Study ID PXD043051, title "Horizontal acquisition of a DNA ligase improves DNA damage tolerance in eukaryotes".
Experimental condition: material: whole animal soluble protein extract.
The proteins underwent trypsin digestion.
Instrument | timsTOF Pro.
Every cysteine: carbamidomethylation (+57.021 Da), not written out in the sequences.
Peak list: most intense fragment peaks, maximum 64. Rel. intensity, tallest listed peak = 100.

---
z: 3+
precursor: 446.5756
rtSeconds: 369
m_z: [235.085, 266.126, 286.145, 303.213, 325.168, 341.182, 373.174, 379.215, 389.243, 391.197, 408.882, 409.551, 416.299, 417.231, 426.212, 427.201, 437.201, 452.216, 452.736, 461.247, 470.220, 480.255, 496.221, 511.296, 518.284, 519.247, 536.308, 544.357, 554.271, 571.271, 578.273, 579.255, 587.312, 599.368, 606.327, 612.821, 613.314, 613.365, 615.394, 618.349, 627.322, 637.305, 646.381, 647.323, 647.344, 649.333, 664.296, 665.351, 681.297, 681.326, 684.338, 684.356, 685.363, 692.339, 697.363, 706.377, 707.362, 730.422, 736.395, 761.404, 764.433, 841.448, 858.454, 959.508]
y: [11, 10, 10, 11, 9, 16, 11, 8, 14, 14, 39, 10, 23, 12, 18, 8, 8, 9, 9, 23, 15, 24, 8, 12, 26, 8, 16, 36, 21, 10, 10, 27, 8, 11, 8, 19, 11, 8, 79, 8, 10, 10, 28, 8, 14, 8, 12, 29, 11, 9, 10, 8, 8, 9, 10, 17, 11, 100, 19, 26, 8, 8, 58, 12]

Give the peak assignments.
341.18	int(PDK)
373.17	int(DKE)
379.22	b3
389.24	y3
408.88	y10+++
480.26	b4
518.28	y4
612.82	y10++
646.38	y5
692.34	b6
761.40	y6
858.45	y7
959.51	y8

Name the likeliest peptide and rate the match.
1. LHQTPDKELEK | confident